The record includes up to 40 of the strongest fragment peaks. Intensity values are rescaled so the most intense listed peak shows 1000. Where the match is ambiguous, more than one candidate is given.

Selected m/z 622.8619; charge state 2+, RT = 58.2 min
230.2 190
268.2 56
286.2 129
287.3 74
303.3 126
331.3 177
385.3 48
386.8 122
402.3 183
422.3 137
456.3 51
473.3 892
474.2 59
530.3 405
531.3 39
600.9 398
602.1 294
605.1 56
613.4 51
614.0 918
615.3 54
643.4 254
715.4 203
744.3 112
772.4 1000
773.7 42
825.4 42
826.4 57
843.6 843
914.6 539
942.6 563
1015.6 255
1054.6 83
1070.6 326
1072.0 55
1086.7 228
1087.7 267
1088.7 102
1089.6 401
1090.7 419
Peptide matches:
- [TMT6plex]-TAQLEAVQR, 99%
PTMs: a TMT 6/10/11-plex tag on the N-terminus; Elemental formula: C50[13C]4H94N15[15N]O17; Precursor error: +0.4 ppm; Share of listed intensity explained: 70%; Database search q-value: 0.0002; From protein: peptidylprolyl isomerase (PAPYR_9065, A0ABQ8U966); Taxon: Paratrimastix pyriformis; Observed mass: 1243.709 Da; Order not shown by the fragments: A6-V7
Interpreted peaks: b5 = 772.4, precursor-H2O++ = 614.0, y4 = 473.3, y7 = 843.6, b7 = 942.6, y8 = 914.6, b3 = 530.3, b8 = 1070.6, y5 = 602.1, b4 = 643.4, y6 = 715.4, y3 or b2 = 402.3, b1 = 331.3, y7++ = 422.3, y2-NH3 = 286.2, y2 or a1 = 303.3, y4 isotope = 474.2, y4-NH3 = 456.3, b3 isotope = 531.3

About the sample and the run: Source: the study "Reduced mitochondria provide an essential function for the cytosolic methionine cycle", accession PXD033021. Sampled organism(s): Paratrimastix pyriformis. Sample details: material: cells; tmt channels: differential centrifugation subcellular fractions (LOPIT). Proteolysis: trypsin. These are CID spectra acquired on Orbitrap Fusion. Fragments were measured at unit resolution, so match them within 0.5 m/z.